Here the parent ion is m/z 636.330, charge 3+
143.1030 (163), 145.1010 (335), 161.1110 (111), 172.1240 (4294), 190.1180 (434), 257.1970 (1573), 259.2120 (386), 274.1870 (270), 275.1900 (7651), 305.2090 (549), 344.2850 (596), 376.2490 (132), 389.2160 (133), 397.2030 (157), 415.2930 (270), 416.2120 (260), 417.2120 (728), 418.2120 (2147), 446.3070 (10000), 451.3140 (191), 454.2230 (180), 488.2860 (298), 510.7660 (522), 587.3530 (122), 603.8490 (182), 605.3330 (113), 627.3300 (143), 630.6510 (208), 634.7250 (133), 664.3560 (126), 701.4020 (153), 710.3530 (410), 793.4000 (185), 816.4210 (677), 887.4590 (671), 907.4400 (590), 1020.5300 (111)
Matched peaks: 274.19 [y2]; 389.22 [y3]; 488.29 [y4]; 587.35 [y5]; 701.40 [y6]; 816.42 [y7]; 887.46 [y8]; 376.25 [b1]; 664.36 [b4]; 793.40 [b5]; 907.44 [b6]; 1020.53 [b7]; 630.65 [p-17^3]
Top candidate: (itraq8)-ASSNQ(deam)NLADNVVDVR, 85% / anything else, 15%
Mods: an iTRAQ 8-plex tag on the N-terminus and deamidation on Q5
Chemical formula: C71[13C]7H131N24[15N]O30
Monoisotopic mass: 1905.9699 Da
Explained intensity: 10%
Bonds covered: 11 of 14
Measured neutral mass: 1905.968 Da

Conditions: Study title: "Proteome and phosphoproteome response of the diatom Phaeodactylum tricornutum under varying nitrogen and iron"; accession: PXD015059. The sample derives from Phaeodactylum tricornutum. Experimental condition: material: cells. Proteins were proteolysed with trypsin. The instrument used was LTQ Orbitrap Velos.